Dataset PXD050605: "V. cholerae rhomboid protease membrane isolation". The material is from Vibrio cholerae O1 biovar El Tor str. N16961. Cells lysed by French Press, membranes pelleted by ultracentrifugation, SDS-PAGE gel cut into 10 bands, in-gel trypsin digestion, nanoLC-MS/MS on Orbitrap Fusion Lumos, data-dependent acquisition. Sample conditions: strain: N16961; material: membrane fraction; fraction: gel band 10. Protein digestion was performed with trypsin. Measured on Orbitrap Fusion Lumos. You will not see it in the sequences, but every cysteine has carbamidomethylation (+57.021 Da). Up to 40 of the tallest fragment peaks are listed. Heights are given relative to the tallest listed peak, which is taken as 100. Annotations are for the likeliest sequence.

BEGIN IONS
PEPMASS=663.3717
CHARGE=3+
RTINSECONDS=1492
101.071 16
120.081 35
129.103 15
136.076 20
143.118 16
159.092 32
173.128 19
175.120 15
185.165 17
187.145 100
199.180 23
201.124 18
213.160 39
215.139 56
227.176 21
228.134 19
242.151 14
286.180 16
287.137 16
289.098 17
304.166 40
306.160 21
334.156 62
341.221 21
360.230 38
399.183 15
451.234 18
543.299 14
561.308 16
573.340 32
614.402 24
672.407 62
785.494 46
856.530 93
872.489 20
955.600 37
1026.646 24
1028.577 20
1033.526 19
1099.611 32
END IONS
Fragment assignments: {"187.145": "a2", "856.530": "y8", "672.407": "y6", "215.139": "b2", "785.494": "y7", "213.160": "internal LV", "955.600": "y9", "120.081": "imm. F", "573.340": "y5", "1026.646": "y10", "341.221": "internal LVQ", "1033.526": "b10", "228.134": "internal VQ", "201.124": "y2-17", "185.165": "internal LV-28", "289.098": "internal CQ", "101.071": "imm. Q", "561.308": "b6", "286.180": "b3", "129.103": "y1-18", "242.151": "internal AGI", "543.299": "b6-18"}
Ranking:
1. TIAFAGICQAVALVQQVAK | 0.99
Mods: only the fixed ones
Precursor mass error: +0.4 ppm
From protein: High frequency lysogenization protein HflD homolog (hflD, Q9KSX9)
Organism: Vibrio cholerae
Stretches of unproven order: T1-I2, F4-G6, I7-Q9, Q15-K19